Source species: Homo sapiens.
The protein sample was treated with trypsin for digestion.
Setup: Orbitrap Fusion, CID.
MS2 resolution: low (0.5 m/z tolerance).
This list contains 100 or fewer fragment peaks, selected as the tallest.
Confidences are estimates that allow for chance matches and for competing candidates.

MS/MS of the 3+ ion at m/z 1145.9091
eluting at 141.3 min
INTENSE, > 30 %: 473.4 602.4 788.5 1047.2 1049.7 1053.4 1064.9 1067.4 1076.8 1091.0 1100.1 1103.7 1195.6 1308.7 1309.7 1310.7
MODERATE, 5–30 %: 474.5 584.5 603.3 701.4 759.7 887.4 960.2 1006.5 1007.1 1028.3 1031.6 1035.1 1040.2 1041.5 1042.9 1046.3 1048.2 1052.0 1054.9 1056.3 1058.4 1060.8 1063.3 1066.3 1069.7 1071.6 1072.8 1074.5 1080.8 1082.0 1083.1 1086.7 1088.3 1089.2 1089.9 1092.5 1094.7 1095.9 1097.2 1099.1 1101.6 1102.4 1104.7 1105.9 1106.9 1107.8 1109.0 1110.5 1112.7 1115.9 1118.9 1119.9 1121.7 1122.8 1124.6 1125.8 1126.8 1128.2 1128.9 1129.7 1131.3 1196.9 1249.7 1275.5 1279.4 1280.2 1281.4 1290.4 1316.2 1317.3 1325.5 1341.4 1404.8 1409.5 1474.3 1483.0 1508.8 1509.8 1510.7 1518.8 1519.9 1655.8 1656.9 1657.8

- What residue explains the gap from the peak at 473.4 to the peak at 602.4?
  The peaks are 129.0 apart, matching glutamate (E) with residue mass 129.0.

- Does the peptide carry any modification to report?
  Yes, it has a TMT 6/10/11-plex tag on the N-terminus, acetylation on K14, carbamidomethylation on C19 and a TMT 6/10/11-plex tag on K25.

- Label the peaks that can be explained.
  473.4 = y_2; 602.4 = y_3; 701.4 = y_4; 788.5 = y_5; 1404.8 = y_10; 759.7 = y_11 2+; 1064.9 = y_16 2+; 1308.7 = b_9; 1518.8 = b_11; 960.2 = b_14 2+; 1074.5 = b_16 2+; 1131.3 = b_17 2+; 1275.5 = b_19 2+; 584.5 = y_3-H2O; 474.5 = y_2 M+1; 603.3 = y_3 M+1; 1309.7 = b_9 M+1

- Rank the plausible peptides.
  [+229.1629]-SMFNEELDLPIDDK[+42.0106]LDNQC[+57.0215]VSVEPK[+229.1629]
Confidence: 0.99
Runners-up: none